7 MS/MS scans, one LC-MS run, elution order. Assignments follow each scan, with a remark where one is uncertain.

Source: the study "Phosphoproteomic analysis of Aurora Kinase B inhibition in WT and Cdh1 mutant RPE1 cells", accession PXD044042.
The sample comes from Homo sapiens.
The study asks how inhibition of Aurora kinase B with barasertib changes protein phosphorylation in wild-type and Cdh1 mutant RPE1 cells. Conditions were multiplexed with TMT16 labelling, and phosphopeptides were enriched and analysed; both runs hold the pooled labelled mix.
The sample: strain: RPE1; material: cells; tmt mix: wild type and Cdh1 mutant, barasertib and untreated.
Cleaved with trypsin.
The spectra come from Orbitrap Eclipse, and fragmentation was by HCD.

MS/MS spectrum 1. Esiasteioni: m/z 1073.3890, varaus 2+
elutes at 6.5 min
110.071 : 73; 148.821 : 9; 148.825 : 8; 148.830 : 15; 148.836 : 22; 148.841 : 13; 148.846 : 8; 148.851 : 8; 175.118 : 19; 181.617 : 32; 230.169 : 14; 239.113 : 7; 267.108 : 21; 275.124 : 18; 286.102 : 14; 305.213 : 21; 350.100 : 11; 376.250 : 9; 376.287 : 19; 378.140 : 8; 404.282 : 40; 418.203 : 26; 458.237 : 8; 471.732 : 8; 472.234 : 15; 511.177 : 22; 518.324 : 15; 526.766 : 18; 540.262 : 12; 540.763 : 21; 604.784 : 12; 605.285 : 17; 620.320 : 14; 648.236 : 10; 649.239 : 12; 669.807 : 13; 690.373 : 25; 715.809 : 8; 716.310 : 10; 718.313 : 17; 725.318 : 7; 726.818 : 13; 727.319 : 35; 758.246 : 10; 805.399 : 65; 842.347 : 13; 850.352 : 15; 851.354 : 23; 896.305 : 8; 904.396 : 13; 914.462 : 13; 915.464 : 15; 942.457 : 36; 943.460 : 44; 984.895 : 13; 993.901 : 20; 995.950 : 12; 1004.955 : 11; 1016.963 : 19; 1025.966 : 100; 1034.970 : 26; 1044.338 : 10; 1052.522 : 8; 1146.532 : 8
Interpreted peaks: [(404.282, "b1 +(tmtpro)-V"), (518.324, "b2 +N"), (690.373, "b4 +GD"), (805.399, "b5 +D"), (942.457, "b6 +H"), (540.262, "b7++ +H"), (604.784, "b8++ +E"), (726.818, "b10++ +ED"), (350.100, "y3-H3PO4"), (376.287, "a1"), (914.462, "a6"), (511.177, "internal-HEED"), (110.071, "H immonium"), (305.213, "intact tag"), (605.285, "b8++ 13C")]
Call: (tmtpro)-VNGDDHHEEDMDM(ox)S(ph)D [good, 90%]; else (tmtpro)-VNGDDHHEEDM(ox)DMS(ph)D [speculative, 10%]
Error: +0.4 ppm
Share of listed intensity explained: 33%

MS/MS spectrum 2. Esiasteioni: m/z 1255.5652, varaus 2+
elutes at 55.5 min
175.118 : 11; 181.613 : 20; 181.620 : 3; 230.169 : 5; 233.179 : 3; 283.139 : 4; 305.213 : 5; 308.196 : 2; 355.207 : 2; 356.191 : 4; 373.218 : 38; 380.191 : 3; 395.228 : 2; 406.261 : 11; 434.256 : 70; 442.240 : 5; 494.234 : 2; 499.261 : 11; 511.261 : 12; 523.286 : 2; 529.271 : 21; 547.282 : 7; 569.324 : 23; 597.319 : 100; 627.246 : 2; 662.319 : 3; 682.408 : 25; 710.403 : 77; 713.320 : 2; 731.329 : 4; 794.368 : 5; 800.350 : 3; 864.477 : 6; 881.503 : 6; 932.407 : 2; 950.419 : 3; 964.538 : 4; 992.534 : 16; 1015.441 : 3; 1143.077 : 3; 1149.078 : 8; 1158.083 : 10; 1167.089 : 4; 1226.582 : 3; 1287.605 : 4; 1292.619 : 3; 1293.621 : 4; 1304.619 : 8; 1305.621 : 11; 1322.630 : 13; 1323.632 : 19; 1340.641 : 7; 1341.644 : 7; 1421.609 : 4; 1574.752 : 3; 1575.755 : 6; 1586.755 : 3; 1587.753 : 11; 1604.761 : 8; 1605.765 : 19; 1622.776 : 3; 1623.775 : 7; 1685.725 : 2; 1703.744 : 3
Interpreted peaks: [(175.118, "y1 +R"), (373.218, "y3 +PT"), (627.246, "y5 +SS(ph)"), (434.256, "b1 +(tmtpro)-E"), (597.319, "b2 +Y"), (710.403, "b3 +I"), (864.477, "b5 +PG"), (992.534, "b6 +Q"), (355.207, "y3-H2O"), (356.191, "y3-NH3"), (442.240, "y4-H3PO4"), (529.271, "y5-H3PO4"), (731.329, "y7-H3PO4"), (406.261, "a1"), (569.324, "a2"), (682.408, "a3"), (964.538, "a6"), (283.139, "internal-PGQ"), (308.196, "internal-PPL"), (380.191, "internal-PGQP"), (395.228, "internal-PPLS"), (523.286, "internal-PPLSQ"), (305.213, "intact tag")]
Call: (tmtpro)-EYIPGQPPLSQS(ph)SDSS(ph)PTR [tentative, 55%]; else (tmtpro)-EYIPGQPPLS(ph)QSSDSS(ph)PTR [tentative, 40%]

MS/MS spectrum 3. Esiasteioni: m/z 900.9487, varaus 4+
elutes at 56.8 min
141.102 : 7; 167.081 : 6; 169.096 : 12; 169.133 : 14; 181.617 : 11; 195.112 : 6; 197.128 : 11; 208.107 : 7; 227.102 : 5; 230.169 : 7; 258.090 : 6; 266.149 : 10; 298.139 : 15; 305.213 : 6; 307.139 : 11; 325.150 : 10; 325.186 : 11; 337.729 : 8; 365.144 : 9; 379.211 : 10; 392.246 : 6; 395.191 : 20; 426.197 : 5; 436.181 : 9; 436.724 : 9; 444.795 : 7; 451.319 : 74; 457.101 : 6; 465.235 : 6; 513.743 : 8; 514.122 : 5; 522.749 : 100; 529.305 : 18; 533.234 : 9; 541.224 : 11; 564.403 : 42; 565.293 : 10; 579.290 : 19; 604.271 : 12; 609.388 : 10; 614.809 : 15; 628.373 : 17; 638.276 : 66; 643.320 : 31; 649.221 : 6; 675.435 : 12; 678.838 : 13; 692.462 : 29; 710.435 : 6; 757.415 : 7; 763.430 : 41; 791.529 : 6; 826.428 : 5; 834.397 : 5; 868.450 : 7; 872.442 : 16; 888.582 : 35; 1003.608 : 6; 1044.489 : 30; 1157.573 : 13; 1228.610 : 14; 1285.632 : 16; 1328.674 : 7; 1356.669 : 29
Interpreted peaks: [(451.319, "y1 +K(tmtpro)"), (564.403, "y2 +L"), (692.462, "y3 +Q"), (791.529, "y4 +V"), (888.582, "y5 +P"), (444.795, "y5++"), (1003.608, "y6 +D"), (763.430, "y11++"), (392.246, "b1 +(tmtpro)-S"), (529.305, "b2 +H"), (628.373, "b3 +V"), (757.415, "b4 +E"), (379.211, "b4++"), (872.442, "b5 +D"), (436.724, "b5++"), (465.235, "b6++ +G"), (1044.489, "b7 +D"), (522.749, "b7++"), (1157.573, "b8 +I"), (579.290, "b8++"), (1228.610, "b9 +A"), (614.809, "b9++"), (1285.632, "b10 +G"), (643.320, "b10++"), (1356.669, "b11 +A"), (678.838, "b11++"), (675.435, "y3-NH3"), (513.743, "b7-H2O++"), (1328.674, "a11"), (141.102, "internal-AP-CO"), (169.096, "internal-AP"), (169.133, "internal-PV-CO"), (195.112, "internal-PP"), (197.128, "internal-PV"), (227.102, "internal-PE"), (266.149, "internal-APP"), (298.139, "internal-PEA"), (325.186, "internal-PVQ"), (395.191, "internal-PEAP"), (426.197, "internal-PAEQ"), (541.224, "internal-PAEQD"), (638.276, "internal-PPAEQD"), (649.221, "internal-PASS(ph)PE"), (305.213, "intact tag")]
Call: (tmtpro)-SHVEDGDIAGAPASS(ph)PEAPPAEQDPVQLK(tmtpro) [fair, 80%]; else (tmtpro)-SHVEDGDIAGAPAS(ph)SPEAPPAEQDPVQLK(tmtpro) [speculative, 20%]

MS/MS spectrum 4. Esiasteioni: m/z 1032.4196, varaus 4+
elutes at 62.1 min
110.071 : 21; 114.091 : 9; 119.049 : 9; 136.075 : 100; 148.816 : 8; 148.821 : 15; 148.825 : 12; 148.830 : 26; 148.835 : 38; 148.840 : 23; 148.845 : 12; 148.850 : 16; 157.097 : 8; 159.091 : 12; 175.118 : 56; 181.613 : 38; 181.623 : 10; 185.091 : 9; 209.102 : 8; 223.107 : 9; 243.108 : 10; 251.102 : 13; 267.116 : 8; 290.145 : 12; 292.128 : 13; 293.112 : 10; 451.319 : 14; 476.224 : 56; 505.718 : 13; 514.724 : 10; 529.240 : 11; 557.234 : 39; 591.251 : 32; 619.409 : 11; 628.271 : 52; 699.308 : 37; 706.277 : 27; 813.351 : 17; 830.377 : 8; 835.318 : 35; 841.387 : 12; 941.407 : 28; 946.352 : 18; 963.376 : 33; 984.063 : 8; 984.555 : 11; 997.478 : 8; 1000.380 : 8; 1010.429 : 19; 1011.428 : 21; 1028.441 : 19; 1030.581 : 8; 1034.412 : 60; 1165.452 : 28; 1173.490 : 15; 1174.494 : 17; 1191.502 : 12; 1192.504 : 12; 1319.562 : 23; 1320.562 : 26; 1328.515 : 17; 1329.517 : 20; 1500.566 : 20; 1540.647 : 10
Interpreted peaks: [(175.118, "y1 +R"), (290.145, "y2 +D"), (476.224, "y3 +W"), (591.251, "y4 +D"), (706.277, "y5 +D"), (835.318, "y6 +E"), (963.376, "y7 +Q"), (1034.412, "y8 +A"), (1165.452, "y9 +M"), (1328.515, "y10 +Y"), (1500.566, "y12 +GD"), (557.234, "b4"), (628.271, "b5 +A"), (699.308, "b6 +A"), (813.351, "b7 +N"), (941.407, "b8 +Q"), (1028.441, "b9 +S"), (514.724, "b9++"), (1191.502, "b10 +Y"), (1319.562, "b11 +Q"), (946.352, "y7-NH3"), (1000.380, "y19-H2O++"), (1010.429, "b9-H2O"), (505.718, "b9-H2O++"), (1173.490, "b10-H2O"), (114.091, "a1"), (529.240, "a4"), (157.097, "internal-PS-CO"), (185.091, "internal-PS"), (209.102, "internal-HA"), (223.107, "internal-SY-CO"), (243.108, "internal-NQ"), (251.102, "internal-SY"), (292.128, "internal-YQ"), (110.071, "H immonium"), (136.075, "Y immonium"), (159.091, "W immonium"), (1011.428, "b9-H2O 13C"), (1174.494, "b10-H2O 13C"), (1192.504, "b10 13C"), (1320.562, "b11 13C"), (1329.517, "y10 13C")]
Call: (ac)-VDYHAANQSYQYGPSSAGNGAGGGGSMGDYMAQEDDWDR [firm, 99%]
Error: +2.2 ppm
Share of listed intensity explained: 76%
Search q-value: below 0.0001

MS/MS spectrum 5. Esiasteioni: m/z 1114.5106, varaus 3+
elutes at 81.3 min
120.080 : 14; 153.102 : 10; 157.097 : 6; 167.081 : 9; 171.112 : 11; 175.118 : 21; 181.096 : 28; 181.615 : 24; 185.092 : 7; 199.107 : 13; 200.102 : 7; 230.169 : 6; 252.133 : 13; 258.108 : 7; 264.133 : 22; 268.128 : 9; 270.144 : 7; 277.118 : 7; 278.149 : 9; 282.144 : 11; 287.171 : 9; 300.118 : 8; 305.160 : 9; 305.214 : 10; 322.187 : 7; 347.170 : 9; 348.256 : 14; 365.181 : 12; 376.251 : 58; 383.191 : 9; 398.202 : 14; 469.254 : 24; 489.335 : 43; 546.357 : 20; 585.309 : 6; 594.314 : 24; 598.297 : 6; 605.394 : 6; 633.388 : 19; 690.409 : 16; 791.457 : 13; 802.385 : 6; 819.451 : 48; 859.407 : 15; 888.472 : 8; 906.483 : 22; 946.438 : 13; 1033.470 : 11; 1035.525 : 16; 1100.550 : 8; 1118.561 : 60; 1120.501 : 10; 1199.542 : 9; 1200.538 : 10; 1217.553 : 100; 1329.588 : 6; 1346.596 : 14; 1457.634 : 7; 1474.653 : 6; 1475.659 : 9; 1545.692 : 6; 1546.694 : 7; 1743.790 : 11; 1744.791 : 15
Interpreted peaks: [(175.118, "y1 +R"), (322.187, "y2 +F"), (469.254, "y3 +F"), (598.297, "y4 +E"), (802.385, "y6 +GF"), (859.407, "y7 +G"), (946.438, "y8 +S"), (1033.470, "y9 +S"), (1120.501, "y10 +S"), (1217.553, "y11 +P"), (1346.596, "y12 +E"), (1474.653, "y13 +Q"), (1545.692, "y14 +A"), (1743.790, "y16 +PT"), (376.251, "b1 +(tmtpro)-A"), (489.335, "b2 +I"), (546.357, "b3 +G"), (633.388, "b4 +S"), (690.409, "b5 +G"), (819.451, "b6 +E"), (906.483, "b7 +S"), (1035.525, "b8 +E"), (305.160, "y2-NH3"), (1199.542, "y11-H2O"), (1200.538, "y11-NH3"), (1457.634, "y13-NH3"), (888.472, "b7-H2O"), (1118.561, "b9-H3PO4"), (348.256, "a1"), (605.394, "a4"), (791.457, "a6"), (157.097, "internal-PS-CO"), (167.081, "internal-PS-H2O"), (171.112, "internal-IG"), (181.096, "internal-TP-H2O"), (185.092, "internal-PS"), (199.107, "internal-TP"), (200.102, "internal-AQ"), (252.133, "internal-PTA-H2O"), (258.108, "internal-QE"), (264.133, "internal-PPS-H2O"), (270.144, "internal-PTA"), (277.118, "internal-FE"), (282.144, "internal-PPS"), (383.191, "internal-PPST"), (398.202, "internal-PTAQ"), (120.080, "F immonium"), (305.214, "intact tag"), (1475.659, "y13 13C"), (1546.694, "y14 13C"), (1744.791, "y16 13C")]
Call: (tmtpro)-AIGSGESET(ph)PPSTPTAQEPSSSGGFEFFR [fair, 75%]; else (tmtpro)-AIGSGESETPPST(ph)PTAQEPSSSGGFEFFR [speculative, 15%]; else (tmtpro)-AIGSGESETPPS(ph)TPTAQEPSSSGGFEFFR [speculative, 5%]

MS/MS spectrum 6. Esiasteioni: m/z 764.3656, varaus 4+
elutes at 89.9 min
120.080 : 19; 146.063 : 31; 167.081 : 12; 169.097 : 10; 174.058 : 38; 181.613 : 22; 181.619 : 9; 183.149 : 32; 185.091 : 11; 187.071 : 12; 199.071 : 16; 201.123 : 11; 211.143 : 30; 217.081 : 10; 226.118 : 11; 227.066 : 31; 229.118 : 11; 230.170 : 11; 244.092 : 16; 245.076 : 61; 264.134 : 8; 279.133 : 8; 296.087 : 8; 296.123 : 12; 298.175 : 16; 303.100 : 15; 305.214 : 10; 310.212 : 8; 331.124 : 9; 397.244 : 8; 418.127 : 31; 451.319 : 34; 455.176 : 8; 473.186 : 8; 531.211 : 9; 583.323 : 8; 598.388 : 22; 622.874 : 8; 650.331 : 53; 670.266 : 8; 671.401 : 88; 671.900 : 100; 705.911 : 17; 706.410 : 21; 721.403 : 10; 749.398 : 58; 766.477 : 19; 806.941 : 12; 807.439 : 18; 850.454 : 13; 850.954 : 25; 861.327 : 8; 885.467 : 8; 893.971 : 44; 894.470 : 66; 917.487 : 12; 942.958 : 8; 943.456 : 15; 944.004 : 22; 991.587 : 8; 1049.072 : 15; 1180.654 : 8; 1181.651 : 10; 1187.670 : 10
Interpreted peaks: [(451.319, "y1 +K(tmtpro)"), (598.388, "y2 +F"), (766.477, "y4 +PA"), (991.587, "y6 +PQ"), (622.874, "y8++ +PR"), (671.401, "y9++ +P"), (942.958, "y14++"), (174.058, "b1 +(ac)-M"), (303.100, "b2 +E"), (418.127, "b3 +D"), (531.211, "b4 +L"), (861.327, "b7 +DQS"), (705.911, "y10-H3PO4++"), (806.941, "y12-H3PO4++"), (850.454, "y13-H3PO4++"), (893.971, "y14-H3PO4++"), (146.063, "a1"), (298.175, "internal-SPL"), (310.212, "internal-PLV"), (331.124, "internal-DQS"), (397.244, "internal-SPLV"), (473.186, "internal-EDLD"), (120.080, "F immonium"), (305.214, "intact tag"), (671.900, "y9++ 13C"), (706.410, "y10-H3PO4++ 13C"), (807.439, "y12-H3PO4++ 13C"), (850.954, "y13-H3PO4++ 13C"), (894.470, "y14-H3PO4++ 13C"), (943.456, "y14++ 13C")]
Call: (ac)-MEDLDQSPLVSSSDS(ph)PPRPQPAFK(tmtpro) [good, 95%]
Error: -1.5 ppm
Share of listed intensity explained: 55%

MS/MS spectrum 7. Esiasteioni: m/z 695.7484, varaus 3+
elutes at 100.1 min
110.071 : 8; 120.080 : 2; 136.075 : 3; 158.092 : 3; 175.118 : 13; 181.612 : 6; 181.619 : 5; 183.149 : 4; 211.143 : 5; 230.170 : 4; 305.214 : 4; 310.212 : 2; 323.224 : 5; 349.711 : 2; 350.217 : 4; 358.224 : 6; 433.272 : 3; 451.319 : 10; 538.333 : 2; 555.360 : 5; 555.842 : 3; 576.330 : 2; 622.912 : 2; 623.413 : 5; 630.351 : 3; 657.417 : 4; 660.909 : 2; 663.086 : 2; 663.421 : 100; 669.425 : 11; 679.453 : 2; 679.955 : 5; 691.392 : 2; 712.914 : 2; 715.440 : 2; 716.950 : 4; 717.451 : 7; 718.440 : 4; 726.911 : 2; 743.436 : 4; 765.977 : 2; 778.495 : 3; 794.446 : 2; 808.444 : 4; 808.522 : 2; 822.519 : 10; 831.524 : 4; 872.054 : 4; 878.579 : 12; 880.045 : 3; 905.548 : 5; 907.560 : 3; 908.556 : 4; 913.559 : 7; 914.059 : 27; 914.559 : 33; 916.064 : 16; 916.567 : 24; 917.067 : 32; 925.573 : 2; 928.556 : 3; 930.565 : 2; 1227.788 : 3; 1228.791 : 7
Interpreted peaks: [(175.118, "y1 +R"), (555.360, "y5"), (878.579, "y8 +PII"), (622.912, "y11++ +PLR"), (679.453, "y12++ +L"), (433.272, "b1 +(tmtpro)-Q"), (158.092, "y1-NH3"), (538.333, "y5-NH3"), (1227.788, "y11-NH3"), (630.351, "b3-H3PO4"), (743.436, "b4-H3PO4"), (716.950, "b10-H3PO4++"), (663.086, "parent-H3PO4+++"), (305.214, "intact tag"), (717.451, "b10-H3PO4++ 13C")]
Call: (tmtpro)-QQS(ph)LPLRPIIPLVAR [good, 90%]
Error: +1.8 ppm
Share of listed intensity explained: 15%
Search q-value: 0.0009